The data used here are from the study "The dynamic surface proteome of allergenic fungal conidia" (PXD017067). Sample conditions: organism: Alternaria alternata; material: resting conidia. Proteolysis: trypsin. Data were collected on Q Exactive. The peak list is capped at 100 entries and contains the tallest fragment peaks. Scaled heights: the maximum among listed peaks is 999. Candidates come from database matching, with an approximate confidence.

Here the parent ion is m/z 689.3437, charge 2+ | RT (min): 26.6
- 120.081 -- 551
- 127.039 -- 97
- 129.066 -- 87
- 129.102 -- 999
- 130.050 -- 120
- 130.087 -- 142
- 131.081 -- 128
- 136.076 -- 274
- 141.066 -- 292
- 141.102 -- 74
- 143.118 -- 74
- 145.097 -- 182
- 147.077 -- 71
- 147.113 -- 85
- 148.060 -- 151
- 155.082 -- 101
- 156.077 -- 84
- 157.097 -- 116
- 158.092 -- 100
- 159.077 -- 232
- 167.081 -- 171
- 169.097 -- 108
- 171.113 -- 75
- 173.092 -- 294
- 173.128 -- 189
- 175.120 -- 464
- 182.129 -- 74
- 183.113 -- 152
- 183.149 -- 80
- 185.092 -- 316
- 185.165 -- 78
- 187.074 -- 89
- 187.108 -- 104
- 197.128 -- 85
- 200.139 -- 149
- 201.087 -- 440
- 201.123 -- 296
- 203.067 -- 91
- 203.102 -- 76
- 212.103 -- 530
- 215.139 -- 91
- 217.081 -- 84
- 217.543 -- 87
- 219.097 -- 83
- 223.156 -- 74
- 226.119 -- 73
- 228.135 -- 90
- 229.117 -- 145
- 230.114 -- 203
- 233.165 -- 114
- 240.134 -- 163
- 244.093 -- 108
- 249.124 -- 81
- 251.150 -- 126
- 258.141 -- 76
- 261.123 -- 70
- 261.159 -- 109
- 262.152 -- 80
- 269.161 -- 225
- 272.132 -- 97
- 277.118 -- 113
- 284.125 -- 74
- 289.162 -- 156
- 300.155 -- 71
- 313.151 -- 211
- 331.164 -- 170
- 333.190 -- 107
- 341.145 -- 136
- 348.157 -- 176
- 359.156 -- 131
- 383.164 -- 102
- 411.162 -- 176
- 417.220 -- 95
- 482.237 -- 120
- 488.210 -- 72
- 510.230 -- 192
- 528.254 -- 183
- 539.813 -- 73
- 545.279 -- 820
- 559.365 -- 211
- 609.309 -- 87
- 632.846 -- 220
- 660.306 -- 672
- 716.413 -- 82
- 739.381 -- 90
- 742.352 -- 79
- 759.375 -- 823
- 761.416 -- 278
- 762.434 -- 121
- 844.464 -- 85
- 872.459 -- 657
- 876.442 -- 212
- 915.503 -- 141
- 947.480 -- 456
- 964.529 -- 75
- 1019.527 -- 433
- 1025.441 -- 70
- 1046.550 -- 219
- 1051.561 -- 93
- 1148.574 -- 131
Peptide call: GTAEFLVDQQNR
Probability: 99%
Next best: none found
Formula: C58H92N18O21 | Error: +3.2 ppm | Neutral mass: 1376.673 Da | Peptide ends: one end was not made by the enzyme | Order not fixed by the main ion series: G1-T2
Explained peaks: 759.375 = y6, 545.279 = y4, 660.306 = y5, 872.459 = y7, 120.081 = immonium F, 212.103 = b3-H2O, 175.120 = y1, 1019.527 = y8, 141.066 = b2-H2O, 159.077 = b2, 230.114 = b3, 528.254 = y4-NH3, 348.157 = int AEF, 331.164 = a4, 289.162 = y2, 341.145 = b4-H2O, 359.156 = b4, 1148.574 = y9, 131.081 = a2, 158.092 = y1-NH3, 272.132 = y2-NH3, 417.220 = y3, 742.352 = y6-NH3, 488.210 = b5-H2O